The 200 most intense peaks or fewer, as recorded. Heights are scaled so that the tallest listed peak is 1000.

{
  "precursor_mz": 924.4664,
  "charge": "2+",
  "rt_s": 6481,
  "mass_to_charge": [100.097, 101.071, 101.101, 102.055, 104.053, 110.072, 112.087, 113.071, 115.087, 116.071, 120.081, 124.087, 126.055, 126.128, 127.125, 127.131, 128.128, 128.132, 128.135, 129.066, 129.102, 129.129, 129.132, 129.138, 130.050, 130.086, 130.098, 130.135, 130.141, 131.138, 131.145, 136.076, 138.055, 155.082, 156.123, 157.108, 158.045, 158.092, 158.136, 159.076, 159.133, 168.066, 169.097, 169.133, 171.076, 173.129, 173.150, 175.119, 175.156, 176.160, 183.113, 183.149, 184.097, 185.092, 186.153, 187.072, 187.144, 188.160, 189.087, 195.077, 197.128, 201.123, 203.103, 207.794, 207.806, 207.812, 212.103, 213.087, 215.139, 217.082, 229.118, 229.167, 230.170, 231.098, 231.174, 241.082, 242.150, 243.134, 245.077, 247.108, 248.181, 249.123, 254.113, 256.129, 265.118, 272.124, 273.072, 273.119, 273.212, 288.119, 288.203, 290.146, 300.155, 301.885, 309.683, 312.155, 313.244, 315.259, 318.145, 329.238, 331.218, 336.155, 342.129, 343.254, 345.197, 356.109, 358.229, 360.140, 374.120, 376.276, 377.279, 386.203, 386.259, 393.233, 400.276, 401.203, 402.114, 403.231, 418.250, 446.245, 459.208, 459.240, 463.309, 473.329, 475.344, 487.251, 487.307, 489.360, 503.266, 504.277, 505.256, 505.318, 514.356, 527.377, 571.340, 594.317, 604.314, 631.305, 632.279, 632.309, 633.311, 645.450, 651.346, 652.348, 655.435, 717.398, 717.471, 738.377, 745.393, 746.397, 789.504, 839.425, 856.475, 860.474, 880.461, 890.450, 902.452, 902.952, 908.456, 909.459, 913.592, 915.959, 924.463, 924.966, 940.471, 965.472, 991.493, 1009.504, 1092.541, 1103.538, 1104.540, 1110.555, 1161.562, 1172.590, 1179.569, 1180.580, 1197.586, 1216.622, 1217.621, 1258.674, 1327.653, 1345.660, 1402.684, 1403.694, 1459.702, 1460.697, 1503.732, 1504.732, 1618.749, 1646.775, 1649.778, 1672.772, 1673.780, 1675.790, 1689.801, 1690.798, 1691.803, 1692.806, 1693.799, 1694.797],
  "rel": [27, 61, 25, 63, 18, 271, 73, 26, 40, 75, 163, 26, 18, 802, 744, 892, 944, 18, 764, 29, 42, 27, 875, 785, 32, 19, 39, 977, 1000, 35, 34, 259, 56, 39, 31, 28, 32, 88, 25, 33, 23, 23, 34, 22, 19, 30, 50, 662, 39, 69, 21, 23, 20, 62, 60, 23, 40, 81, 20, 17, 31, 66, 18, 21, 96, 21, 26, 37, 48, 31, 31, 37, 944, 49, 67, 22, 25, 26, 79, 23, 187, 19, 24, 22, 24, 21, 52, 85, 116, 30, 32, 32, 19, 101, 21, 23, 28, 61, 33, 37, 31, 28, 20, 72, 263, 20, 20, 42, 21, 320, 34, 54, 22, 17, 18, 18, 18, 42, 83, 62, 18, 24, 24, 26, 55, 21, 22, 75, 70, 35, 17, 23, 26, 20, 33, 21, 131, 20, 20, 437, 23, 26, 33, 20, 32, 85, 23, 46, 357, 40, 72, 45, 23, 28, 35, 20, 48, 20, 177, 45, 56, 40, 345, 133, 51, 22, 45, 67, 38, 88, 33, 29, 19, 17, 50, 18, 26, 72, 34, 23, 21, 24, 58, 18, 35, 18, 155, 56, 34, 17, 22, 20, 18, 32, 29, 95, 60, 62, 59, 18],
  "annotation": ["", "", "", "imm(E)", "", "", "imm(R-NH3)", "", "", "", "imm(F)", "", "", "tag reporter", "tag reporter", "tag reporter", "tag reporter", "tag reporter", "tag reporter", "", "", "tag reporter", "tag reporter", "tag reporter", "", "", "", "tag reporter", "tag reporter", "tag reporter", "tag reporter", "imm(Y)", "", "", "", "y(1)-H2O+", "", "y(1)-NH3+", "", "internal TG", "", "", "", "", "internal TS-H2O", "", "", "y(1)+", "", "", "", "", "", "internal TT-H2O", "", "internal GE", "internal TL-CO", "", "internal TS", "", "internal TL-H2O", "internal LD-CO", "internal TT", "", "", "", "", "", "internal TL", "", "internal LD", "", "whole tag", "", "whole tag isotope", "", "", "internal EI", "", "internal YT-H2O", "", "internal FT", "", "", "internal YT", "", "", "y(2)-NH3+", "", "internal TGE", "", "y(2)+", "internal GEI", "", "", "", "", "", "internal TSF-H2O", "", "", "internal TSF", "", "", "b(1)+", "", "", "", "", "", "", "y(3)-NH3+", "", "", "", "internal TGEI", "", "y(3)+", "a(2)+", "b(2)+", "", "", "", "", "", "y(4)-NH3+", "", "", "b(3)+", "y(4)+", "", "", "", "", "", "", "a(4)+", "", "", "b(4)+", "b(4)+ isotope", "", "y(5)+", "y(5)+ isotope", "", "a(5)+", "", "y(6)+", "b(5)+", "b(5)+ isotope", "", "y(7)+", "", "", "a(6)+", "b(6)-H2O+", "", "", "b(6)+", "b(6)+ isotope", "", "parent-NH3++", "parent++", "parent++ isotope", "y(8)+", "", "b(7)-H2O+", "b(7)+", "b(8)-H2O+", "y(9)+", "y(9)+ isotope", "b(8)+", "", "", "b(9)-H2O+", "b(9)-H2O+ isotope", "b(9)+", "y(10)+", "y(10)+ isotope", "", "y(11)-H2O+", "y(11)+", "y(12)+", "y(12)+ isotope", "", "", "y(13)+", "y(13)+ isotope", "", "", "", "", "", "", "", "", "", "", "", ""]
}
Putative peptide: [+229.1629]-DTGEIYTTSFTLDR
Estimated confidence: confident
Alternatives: n/a
Elemental formula: C78[13C]4H127N18[15N]O29; Monoisotopic mass: 1846.9152 Da; Explained intensity: 76%; Bond coverage: 13 of 13; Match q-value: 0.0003; Organism: Mus musculus; Stretches of unproven order: none

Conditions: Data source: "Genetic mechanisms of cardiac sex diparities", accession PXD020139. organism=Mus musculus. Sample conditions: material: heart; mixed conditions: sexes and strains or genotypes in one TMT set; fraction: 3. Enzyme: trypsin. MS2 spectra: HCD, acquired on Q Exactive HF.